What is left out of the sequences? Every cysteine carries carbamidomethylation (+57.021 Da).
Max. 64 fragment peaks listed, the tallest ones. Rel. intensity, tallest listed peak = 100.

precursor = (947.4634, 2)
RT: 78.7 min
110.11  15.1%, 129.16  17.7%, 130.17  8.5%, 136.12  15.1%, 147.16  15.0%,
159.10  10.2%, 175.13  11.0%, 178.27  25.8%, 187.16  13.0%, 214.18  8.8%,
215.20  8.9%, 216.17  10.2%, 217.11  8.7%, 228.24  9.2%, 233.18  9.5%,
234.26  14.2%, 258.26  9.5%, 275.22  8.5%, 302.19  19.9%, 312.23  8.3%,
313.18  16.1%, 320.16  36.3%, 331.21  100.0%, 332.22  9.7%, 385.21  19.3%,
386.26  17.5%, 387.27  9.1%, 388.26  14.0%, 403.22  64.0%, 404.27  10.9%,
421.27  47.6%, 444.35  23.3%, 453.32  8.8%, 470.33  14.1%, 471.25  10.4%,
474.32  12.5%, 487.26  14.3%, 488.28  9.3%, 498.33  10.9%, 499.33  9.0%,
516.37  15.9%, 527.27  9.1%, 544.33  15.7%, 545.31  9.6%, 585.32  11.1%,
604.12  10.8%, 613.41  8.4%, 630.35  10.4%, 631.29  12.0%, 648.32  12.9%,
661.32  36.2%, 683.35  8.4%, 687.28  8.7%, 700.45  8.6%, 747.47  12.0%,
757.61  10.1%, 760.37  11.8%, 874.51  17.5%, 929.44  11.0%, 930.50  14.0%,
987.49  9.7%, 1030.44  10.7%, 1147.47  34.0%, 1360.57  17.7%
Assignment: [Acetyl]-YNTLGGVCLNVGCIPSK - good
PTMs: acetylation on the N-terminus | Calculated monoisotopic mass: 1892.9125 Da | Share of listed intensity explained: 58% | Measured neutral mass: 1892.912 Da | Order not fixed by the main ion series: Y1-N2, G12-C13
Fragment assignments: 147.16 y1 | 234.26 y2 | 331.21 y3 | 444.35 y4 | 661.32 y6 | 760.37 y7 | 874.51 y8 | 987.49 y9 | 1147.47 y10 | 1360.57 y13 | 320.16 b2 | 421.27 b3 | 648.32 b6 | 747.47 b7 | 129.16 y1-18 | 216.17 y2-18 | 313.18 y3-18 | 302.19 b2-18 | 403.22 b3-18 | 516.37 b4-18 | 630.35 b6-18 | 631.29 b6-17 | 178.27 a1 | 136.12 immonium Y

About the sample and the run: The sample: organism: Salmonella enterica serovar Typhimurium; material: cells; medium: M9CA medium with glucose. Proteins were subjected to digestion with trypsin. Measurements were performed with Orbitrap Fusion Lumos as the instrument. Fragment masses are of low resolution, good to about 0.5 m/z.